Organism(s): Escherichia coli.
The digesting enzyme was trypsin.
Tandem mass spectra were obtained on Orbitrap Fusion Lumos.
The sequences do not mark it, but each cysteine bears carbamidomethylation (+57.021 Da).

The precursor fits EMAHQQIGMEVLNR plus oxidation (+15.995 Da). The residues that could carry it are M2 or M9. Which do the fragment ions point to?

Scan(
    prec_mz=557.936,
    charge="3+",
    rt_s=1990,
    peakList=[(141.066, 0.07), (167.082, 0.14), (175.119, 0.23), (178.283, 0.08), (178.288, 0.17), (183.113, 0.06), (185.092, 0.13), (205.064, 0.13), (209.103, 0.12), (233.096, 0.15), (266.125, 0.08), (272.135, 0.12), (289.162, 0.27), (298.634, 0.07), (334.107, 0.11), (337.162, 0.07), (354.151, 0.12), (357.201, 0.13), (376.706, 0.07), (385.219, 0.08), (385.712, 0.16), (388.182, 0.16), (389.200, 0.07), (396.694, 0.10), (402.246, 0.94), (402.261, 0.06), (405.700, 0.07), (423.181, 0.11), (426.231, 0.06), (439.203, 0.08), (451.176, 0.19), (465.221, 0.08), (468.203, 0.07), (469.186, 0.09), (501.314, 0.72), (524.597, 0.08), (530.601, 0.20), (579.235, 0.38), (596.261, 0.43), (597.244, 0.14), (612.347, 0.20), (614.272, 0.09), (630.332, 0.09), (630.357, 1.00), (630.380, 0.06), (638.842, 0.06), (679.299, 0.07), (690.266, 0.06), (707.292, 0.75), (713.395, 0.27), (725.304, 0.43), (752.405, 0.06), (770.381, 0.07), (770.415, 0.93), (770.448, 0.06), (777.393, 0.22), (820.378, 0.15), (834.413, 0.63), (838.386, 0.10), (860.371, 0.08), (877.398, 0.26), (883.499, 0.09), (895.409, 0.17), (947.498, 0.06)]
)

Localization to M9 is in line with b6+ at 725.304, y6+ at 777.393 and y7+ at 834.413; localization to M2 is not. Modification site M9, peptide EMAHQQIGM(ox)EVLNR.

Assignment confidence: 0.99
Assigned peaks:
ion	m/z
y5+	630.357
y3+	402.246
y7-CH4SO+	770.415
b6-H2O+	707.292
y4+	501.314
y7+	834.413
b6+	725.304
b5-H2O+	579.235
y2+	289.162
y6-CH4SO+	713.395
b8-H2O+	877.398
y1+	175.119
y6+	777.393
y5-H2O+	612.347
b4-H2O+	451.176
b8+	895.409
a2+	233.096
b7-H2O+	820.378
b5+	597.244
int(GM(ox))	205.064
y6-CH4SO++	357.201
y2-NH3+	272.135
int(AH)	209.103
b6-H2O++	354.151
int(GM(ox)E)	334.107
b7+	838.386
b4+	469.186
y8-CH4SO+	883.499
int(HQ)	266.125
int(AHQQ)	465.221
y3-NH3+	385.219
b8-H2O++	439.203
int(AHQ)	337.162
int(MAHQ)	468.203
y6++	389.200
y8+	947.498